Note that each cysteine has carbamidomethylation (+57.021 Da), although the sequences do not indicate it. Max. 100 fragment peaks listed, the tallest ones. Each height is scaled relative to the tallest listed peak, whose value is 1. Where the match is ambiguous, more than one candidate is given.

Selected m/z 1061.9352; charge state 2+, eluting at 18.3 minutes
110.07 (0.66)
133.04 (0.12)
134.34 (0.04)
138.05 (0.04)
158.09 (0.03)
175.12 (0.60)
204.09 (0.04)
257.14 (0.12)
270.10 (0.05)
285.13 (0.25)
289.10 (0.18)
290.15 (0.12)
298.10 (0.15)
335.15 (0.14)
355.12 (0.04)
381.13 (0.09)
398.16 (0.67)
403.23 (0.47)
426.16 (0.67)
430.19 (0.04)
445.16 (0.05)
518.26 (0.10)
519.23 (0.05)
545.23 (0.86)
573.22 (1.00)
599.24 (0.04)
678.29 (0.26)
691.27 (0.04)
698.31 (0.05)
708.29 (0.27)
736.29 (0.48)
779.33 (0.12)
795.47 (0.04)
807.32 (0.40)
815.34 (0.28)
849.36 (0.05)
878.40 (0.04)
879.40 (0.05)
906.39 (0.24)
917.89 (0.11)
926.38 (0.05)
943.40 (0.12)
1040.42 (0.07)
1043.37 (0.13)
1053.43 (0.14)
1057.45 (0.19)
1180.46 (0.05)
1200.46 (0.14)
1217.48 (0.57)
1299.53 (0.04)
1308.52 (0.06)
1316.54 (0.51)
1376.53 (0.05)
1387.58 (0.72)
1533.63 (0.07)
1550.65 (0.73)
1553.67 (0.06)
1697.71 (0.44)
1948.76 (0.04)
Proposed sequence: AGCHFYAVCNQHCDIDR
Posterior probability: 0.99
Elemental formula: C87H127N29O28S3
Theoretical neutral mass: 2121.8567 Da
Bond coverage: 14 of 16
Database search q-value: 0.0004
From protein: Mucin-5B (MUC5B, Q9HC84)
Residues whose order the peaks leave open: A1-C3
Fragment ions:
mz,ion
573.22,b5
545.23,a5
1550.65,y12
1387.58,y11
426.16,b4
398.16,a4
110.07,imm(H)
175.12,y1
1217.48,y9
1316.54,y10
736.29,b6
403.23,y3
1697.71,y13
807.32,b7
815.34,y6
708.29,a6
678.29,y5
285.13,int(HF)
906.39,b8
1057.45,y8
289.10,b3
298.10,int(CH)
1053.43,precursor-NH3++
1200.46,y9-NH3
943.40,y7
290.15,y2
133.04,imm(C(cam))
257.14,int(HF-CO)
779.33,a7
917.89,y14++
518.26,y4
1040.42,y8-NH3
1533.63,y12-NH3
1308.52,b11
926.38,y7-NH3
445.16,int(CHF)
849.36,y13++
1180.46,b10
270.10,int(CH-CO)
519.23,int(HFYA)
878.40,a8
355.12,int(GCH)
1299.53,y10-NH3
1948.76,b16
158.09,y1-NH3

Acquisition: Source organism: Homo sapiens. Sputum solubilised with DTT in PBS, centrifuged; RapiGest, iodoacetamide alkylation, trypsin digestion, Evotip C18 desalting; label-free nano-LC-MS/MS on Q Exactive HF, 35 min gradient, data-dependent top-16 HCD, positive mode. Sample details: material: sputum. Peptides were generated by digestion with trypsin. Acquisition instrument: Q Exactive HF.